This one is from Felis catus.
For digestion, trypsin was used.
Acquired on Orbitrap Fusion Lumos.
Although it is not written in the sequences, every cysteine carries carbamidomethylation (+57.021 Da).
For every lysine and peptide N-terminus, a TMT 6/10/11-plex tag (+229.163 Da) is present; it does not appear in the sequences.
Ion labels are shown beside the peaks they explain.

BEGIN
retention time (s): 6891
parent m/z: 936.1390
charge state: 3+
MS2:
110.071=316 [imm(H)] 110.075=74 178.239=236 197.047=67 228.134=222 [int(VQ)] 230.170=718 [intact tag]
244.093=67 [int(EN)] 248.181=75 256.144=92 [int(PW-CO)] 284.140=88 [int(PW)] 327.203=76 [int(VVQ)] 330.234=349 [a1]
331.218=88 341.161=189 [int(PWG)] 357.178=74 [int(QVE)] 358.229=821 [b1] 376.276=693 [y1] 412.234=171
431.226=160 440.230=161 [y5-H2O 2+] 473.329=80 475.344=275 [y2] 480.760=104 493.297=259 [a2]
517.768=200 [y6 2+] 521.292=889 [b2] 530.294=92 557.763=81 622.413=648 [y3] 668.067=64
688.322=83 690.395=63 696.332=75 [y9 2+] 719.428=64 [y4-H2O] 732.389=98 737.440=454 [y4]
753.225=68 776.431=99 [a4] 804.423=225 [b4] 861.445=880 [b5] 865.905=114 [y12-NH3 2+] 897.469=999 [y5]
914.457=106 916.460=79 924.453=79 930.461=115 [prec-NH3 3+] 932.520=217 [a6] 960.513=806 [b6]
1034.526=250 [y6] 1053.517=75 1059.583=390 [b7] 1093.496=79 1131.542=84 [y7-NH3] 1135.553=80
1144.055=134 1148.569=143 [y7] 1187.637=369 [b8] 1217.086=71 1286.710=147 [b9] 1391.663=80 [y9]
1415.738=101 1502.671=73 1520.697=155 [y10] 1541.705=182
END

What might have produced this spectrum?
QYPWGVVQVENENHCDFVK [very strong, 99%]

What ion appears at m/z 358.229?
Assignment for m/z 358.229: b1, i.e. the first residue (Q), charge 1+.

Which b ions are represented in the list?
b1, b2, b4, b5, b6, b7, b8 and b9.

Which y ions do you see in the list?
y1, y2, y3, y4, y5, y6, y7, y9 and y10.

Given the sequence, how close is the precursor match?
Since the calculated m/z is 936.1390, the error works out to +0.1 ppm.